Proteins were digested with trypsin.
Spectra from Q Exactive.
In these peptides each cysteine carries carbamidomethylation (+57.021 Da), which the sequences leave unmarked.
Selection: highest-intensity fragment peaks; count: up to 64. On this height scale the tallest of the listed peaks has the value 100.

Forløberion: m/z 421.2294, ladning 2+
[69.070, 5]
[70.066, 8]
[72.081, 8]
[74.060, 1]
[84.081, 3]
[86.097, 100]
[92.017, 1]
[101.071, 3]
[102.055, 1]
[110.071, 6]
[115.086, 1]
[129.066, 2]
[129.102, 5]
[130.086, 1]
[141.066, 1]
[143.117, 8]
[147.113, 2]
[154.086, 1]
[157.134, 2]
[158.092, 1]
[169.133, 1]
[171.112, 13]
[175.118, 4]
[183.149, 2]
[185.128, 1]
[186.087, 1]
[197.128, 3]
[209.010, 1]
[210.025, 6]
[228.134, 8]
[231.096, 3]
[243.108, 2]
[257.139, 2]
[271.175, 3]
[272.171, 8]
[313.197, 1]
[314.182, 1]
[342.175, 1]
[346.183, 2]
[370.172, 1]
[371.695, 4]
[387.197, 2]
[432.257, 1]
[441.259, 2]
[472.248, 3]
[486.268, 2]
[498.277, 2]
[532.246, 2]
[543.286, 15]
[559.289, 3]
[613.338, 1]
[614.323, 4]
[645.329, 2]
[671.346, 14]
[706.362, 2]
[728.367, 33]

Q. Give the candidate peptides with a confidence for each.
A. IGGAGVRPD
Estimated confidence: high, 99%

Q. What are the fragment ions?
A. 70.066 imm. P; 72.081 imm. V; 86.097 imm. L/I; 101.071 internal-GA-28; 129.066 internal-GA; 143.117 a2; 171.112 b2; 186.087 internal-GGA; 228.134 b3; 231.096 y2; 243.108 internal-GGAG; 313.197 internal-GVR; 370.172 y3-17; 387.197 y3; 486.268 y4; 543.286 y5; 614.323 y6; 671.346 y7; 728.367 y8

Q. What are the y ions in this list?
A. y2, y3, y4, y5, y6, y7 and y8.

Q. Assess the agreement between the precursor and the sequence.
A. From the calculated m/z, 421.2300, an error of -1.3 ppm follows.

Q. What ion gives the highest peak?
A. The ion imm. L/I gives the peak at m/z 86.097; it corresponds to the immonium ion of leucine or isoleucine.

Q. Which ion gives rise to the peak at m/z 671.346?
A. m/z 671.346 = y7; the last 7 residues (GAGVRPD), charge 1+.